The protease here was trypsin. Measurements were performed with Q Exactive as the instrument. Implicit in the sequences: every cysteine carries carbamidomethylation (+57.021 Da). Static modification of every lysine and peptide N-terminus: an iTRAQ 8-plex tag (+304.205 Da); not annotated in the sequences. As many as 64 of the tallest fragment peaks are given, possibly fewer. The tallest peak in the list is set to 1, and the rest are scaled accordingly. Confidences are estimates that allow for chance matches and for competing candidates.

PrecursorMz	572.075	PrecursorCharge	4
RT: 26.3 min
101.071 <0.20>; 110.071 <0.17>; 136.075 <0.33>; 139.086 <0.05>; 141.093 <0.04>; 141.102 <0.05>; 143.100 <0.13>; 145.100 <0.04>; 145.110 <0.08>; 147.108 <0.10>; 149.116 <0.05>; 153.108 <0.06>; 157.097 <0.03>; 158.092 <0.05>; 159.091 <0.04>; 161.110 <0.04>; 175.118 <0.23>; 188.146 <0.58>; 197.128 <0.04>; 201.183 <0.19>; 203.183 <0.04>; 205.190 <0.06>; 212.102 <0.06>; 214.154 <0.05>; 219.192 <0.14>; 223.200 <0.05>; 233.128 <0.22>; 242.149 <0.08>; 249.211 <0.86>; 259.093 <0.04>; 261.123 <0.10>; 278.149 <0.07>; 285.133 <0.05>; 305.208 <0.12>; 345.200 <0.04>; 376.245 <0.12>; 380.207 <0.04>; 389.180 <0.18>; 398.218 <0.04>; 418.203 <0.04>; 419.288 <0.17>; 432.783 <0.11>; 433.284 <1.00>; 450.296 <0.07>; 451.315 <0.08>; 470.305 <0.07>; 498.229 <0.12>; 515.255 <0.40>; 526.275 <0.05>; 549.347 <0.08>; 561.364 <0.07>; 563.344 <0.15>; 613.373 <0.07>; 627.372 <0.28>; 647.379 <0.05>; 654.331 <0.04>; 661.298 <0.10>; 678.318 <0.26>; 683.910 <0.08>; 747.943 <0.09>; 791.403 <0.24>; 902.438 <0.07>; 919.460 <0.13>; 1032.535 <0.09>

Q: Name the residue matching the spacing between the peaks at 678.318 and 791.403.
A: Peak-to-peak difference 113.085; matches leucine or isoleucine (L/I), residue mass 113.084.

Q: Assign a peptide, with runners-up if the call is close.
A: AGKPYQLQIYPNER
Probability correct: 0.99

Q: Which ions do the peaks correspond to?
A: Q immonium at 101.071; Y immonium at 136.075; y1-NH3 at 158.092; y1 at 175.118; internal PN at 212.102; internal QL-CO at 214.154; internal PY-CO at 233.128; internal QL at 242.149; internal PY at 261.123; b1 at 376.245; internal PYQ at 389.180; y3 at 418.203; b3^2 at 433.284; y4-NH3 at 498.229; y4 at 515.255; b5^2 at 563.344; b6^2 at 627.372; y5-NH3 at 661.298; y5 at 678.318; b7^2 at 683.910; b8^2 at 747.943; y6 at 791.403; y7-NH3 at 902.438; y7 at 919.460; y8 at 1032.535

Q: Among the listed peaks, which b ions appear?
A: b1, b3, b5, b6, b7 and b8.

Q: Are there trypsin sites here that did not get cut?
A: Count: 0.

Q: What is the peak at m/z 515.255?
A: m/z 515.255, ion y4, the last 4 residues (PNER), charge 1+.

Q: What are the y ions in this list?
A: y1, y3, y4, y5, y6, y7 and y8.